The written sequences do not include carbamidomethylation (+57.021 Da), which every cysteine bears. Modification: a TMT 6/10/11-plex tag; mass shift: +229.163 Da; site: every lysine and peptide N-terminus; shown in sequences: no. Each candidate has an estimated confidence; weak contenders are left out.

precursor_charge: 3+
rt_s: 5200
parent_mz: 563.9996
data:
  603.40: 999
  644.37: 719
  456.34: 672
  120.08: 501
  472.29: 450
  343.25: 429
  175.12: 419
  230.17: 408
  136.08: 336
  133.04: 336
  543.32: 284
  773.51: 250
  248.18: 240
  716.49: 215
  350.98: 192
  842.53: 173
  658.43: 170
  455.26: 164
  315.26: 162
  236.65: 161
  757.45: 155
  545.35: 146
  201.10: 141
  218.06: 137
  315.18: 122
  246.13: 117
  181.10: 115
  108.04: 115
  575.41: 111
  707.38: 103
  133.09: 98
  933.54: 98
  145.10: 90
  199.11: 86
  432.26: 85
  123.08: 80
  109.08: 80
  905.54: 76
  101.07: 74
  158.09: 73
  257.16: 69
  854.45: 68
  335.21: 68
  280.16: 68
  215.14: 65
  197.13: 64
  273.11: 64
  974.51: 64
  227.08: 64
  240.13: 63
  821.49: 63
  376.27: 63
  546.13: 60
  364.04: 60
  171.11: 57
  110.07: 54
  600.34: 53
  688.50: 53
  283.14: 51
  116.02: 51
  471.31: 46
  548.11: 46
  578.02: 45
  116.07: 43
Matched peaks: y1 at 175.12; y4 at 472.29; y4²⁺ at 236.65; y5 at 543.32; y6 at 644.37; y7 at 757.45; y9 at 974.51; b1 at 343.25; b2 at 456.34; b3 at 603.40; b4 at 716.49; b5 at 773.51; b6 at 933.54; y1-NH3 at 158.09; y2-NH3 at 257.16; y4-NH3 at 455.26; a1 at 315.26; a3 at 575.41; a4 at 688.50; a6 at 905.54; IG internal at 171.11; PT-H2O internal at 181.10; IT-H2O internal at 197.13; PT internal at 199.11; IT internal at 215.14; GC internal at 218.06; immonium F at 120.08; immonium C(cam) at 133.04; intact tag at 230.17
Sequences that fit:
1) ILFIGCITAPTVR, probability 99%
Modified residues: only the fixed ones | Chemical formula: C75[13C]4H133N18[15N]O19S | Monoisotopic mass: 1688.9850 Da | Share of listed intensity explained: 69% | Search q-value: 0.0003 | Observed mass: 1688.977 Da | Stretches of unproven order: P10-V12

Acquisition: This sample is of Mus musculus origin. Sample conditions: material: CD4+ T cell blasts; extract: streptavidin affinity purification; mixed: p110δ-AviTag vs control pull-down, unstimulated vs TCR-stimulated. The proteins had been digested by trypsin. Data were collected with HCD fragmentation on Q Exactive Plus.